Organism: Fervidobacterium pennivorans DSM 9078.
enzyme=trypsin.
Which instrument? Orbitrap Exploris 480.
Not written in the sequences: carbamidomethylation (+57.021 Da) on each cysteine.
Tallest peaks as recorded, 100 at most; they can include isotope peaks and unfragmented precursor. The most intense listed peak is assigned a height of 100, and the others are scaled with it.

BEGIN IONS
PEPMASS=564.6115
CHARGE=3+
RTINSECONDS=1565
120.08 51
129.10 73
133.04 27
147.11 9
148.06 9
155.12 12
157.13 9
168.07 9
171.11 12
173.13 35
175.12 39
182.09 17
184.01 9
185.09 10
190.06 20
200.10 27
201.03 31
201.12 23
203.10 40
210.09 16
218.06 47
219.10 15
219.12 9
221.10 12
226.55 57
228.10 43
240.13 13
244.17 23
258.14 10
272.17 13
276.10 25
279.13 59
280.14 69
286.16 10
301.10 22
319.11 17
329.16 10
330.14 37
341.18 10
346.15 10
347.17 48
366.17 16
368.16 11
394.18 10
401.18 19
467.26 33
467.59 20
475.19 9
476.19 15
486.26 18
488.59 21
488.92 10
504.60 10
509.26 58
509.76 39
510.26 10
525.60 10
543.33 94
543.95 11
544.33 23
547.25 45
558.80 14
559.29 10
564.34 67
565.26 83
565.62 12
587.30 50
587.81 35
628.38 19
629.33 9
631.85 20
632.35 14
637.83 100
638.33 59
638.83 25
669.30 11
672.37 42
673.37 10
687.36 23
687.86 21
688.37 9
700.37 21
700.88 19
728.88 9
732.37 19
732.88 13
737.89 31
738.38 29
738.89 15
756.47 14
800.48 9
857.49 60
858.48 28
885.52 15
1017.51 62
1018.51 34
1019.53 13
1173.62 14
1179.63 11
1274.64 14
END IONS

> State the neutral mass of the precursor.
The m/z less the proton mass (1.00728), all multiplied by 3, is 1690.813 Da.

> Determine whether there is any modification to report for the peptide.
No modifications to list.

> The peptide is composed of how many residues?
Number of residues: 16.

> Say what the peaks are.
637.83 y12²⁺ | 543.33 y5 | 1017.51 y9 | 857.49 y8 | 638.33 y12²⁺ 13C | 509.26 y9²⁺ | 587.30 y11²⁺ | 218.06 b2 | 672.37 y6 | 175.12 y1 | 509.76 y9²⁺ 13C | 587.81 y11²⁺ 13C | 1018.51 y9 13C | 737.89 y14²⁺ | 858.48 y8 13C | 133.04 imm(C(cam)) | 638.83 y12²⁺ 13C2 | 687.36 y13²⁺ | 544.33 y5 13C | 301.10 b3-H2O | 687.86 y13²⁺ 13C | 190.06 a2 | 319.11 b3 | 1274.64 y12 | 1173.62 y11 | 558.80 y10²⁺ | 240.13 int. VTG-H2O | 272.17 y5²⁺ | 510.26 y9²⁺ 13C2 | 559.29 y10²⁺ 13C | 258.14 int. VTG | 673.37 y6 13C | 688.37 y13²⁺ 13C2 | 728.88 y14-H2O²⁺ | 475.19 int. CGKE

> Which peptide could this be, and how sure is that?
GCTVTGVCGKEPTVAR
How sure: high
Also possible: none found

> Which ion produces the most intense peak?
Assignment for m/z 637.83: y12²⁺, i.e. the last 12 residues (TGVCGKEPTVAR), charge 2+.